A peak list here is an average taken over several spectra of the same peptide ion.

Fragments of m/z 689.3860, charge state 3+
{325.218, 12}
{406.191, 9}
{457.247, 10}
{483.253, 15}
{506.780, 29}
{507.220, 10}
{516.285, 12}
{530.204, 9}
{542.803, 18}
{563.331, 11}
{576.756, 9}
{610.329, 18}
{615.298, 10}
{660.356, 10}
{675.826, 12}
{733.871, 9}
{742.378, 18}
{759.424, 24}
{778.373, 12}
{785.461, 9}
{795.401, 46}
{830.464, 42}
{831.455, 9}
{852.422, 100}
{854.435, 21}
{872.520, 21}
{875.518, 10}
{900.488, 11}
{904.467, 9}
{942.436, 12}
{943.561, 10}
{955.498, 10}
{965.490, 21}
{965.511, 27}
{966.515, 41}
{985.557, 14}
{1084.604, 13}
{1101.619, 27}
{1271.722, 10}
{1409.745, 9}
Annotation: 795.401: y6, 852.422: y7 +G, 965.511: y8 +L, 483.253: y8++, 325.218: b3 +KPV, 660.356: b6 +STF, 759.424: b7 +V, 830.464: b8 +A, 943.561: b9 +L, 1101.619: b11 +SA, 1271.722: b13 +LG, 778.373: y6-NH3, 610.329: y11-NH3++, 742.378: b7-NH3, 506.780: b10-H2O++, 1084.604: b11-NH3, 542.803: b11-NH3++, 831.455: b8 M+1
Putative IDs:
1. KPVSTFVALSALGWTSFVR (confidence 90%)
Monoisotopic mass: 2065.1360 Da | Intensity explained: 60% | Cleavages seen: 8 of 18

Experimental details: Sample origin: Zea mays. Precursors were fragmented using CID.